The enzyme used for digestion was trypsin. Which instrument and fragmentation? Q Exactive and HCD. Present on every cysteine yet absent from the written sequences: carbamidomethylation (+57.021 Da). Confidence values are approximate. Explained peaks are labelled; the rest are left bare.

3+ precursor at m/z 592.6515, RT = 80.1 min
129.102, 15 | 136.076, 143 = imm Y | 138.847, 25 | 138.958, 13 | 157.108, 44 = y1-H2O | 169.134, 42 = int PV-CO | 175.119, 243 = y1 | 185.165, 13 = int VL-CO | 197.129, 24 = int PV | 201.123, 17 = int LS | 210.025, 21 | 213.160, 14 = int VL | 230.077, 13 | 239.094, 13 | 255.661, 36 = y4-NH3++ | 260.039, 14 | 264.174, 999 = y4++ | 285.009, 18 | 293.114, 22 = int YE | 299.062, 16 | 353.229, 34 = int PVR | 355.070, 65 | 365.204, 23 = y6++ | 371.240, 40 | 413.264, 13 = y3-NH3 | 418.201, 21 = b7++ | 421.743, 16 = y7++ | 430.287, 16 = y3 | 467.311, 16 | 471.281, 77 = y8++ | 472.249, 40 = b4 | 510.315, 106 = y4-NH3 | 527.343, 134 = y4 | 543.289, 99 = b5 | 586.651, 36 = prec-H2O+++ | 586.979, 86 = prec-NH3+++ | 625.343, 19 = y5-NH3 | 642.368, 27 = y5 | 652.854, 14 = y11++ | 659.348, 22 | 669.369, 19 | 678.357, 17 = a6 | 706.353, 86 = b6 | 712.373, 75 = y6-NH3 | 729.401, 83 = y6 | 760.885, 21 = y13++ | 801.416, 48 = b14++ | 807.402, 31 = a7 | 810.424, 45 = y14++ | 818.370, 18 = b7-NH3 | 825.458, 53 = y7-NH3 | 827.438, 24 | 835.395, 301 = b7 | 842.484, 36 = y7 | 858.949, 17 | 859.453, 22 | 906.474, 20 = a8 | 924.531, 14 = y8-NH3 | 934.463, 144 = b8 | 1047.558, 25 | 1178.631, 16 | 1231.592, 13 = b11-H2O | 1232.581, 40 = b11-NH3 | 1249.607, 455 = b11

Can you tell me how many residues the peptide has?
It has 15 residues.

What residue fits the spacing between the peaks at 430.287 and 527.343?
They sit 97.056 apart, and that matches proline (P) (residue mass 97.053).

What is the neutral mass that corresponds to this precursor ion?
1774.933 Da, where the mass equals 3 times (m/z − 1.00728).

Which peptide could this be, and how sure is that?
  RVSEAYEVLSDPVRR - 99%

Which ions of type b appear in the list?
b4, b5, b6, b7, b8, b11 and b14.